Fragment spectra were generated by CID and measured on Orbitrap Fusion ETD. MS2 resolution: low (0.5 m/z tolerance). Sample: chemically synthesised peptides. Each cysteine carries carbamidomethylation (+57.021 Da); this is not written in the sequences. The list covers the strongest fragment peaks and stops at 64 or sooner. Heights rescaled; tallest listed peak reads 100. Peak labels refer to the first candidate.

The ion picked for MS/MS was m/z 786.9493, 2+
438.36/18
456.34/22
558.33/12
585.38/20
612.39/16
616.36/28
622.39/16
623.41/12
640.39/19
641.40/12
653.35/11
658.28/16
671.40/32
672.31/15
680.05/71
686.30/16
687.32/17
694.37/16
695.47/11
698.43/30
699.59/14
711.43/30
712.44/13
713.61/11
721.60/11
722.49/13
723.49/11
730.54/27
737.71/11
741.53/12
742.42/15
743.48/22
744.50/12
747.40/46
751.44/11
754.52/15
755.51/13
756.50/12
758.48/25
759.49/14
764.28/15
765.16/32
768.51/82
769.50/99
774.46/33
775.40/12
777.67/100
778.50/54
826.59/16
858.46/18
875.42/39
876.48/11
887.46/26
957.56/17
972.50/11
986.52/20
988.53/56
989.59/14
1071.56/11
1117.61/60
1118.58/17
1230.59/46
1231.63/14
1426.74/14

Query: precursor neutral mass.
From (m/z − 1.00728) × 2 we get 1571.884 Da.

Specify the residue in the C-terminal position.
Lysine (K).

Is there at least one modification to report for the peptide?
Nope.

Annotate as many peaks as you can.
616.36 (y5), 747.40 (y6 +M), 875.42 (y7 +Q), 988.53 (y8 +L), 1117.61 (y9 +E), 1230.59 (y10 +L), 680.05 (y11^2 +K), 730.54 (y12^2 +T), 456.34 (b4), 585.38 (b5 +E), 698.43 (b6 +L), 826.59 (b7 +Q), 957.56 (b8 +M), 1071.56 (b9 +N), 1426.74 (b12 +QNI), 858.46 (y7-NH3), 438.36 (b4-H2O), 777.67 (precursor-H2O^2), 699.59 (b6 isotope), 876.48 (y7 isotope), 989.59 (y8 isotope), 1118.58 (y9 isotope), 1231.63 (y10 isotope)

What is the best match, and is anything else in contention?
ITKLELQMNQNIK
Match confidence: firm, 99%